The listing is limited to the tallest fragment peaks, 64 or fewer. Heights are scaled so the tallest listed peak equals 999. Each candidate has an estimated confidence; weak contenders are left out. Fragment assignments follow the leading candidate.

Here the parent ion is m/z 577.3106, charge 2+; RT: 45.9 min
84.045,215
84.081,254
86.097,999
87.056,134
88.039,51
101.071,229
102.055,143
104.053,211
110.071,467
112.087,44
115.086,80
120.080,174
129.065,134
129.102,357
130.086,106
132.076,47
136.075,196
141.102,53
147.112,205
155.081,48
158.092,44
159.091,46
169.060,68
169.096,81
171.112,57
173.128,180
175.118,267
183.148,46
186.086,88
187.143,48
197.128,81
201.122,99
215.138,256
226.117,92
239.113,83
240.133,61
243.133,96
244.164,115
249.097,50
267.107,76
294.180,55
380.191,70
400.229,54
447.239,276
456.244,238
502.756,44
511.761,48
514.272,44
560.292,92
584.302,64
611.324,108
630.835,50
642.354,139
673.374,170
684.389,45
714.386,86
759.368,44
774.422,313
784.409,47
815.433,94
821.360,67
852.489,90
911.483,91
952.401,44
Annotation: y_1+ +R at 175.118 | y_4+ +QWA at 560.292 | y_5+ +L at 673.374 | y_6+ +T at 774.422 | y_7+ +H at 911.483 | y_7++ at 456.244 | b_2+ +IE at 243.133 | b_3+ +H at 380.191 | y_1-NH3+ at 158.092 | y_7-H2O++ at 447.239 | y_8-H2O++ at 511.761 | a_2+ at 215.138 | int HT at 239.113 | int EH-H2O at 249.097 | int EH at 267.107 | Imm-E-H2O at 84.045 | Imm-L/I at 86.097 | Imm-Q at 101.071 | Imm-E at 102.055 | Imm-H at 110.071 | Imm-R-NH3 at 112.087 | Imm-W at 159.091
Proposed sequence: IEHTLQWAR (50%) / IEHTIQWAR (50%)

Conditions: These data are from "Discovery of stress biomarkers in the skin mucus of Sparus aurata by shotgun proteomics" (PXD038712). In terms of species, the sample is from Sparus aurata. The sample: material: skin mucus; treatment: hypoxia. Digest: trypsin. The mass spectrometer was Q Exactive.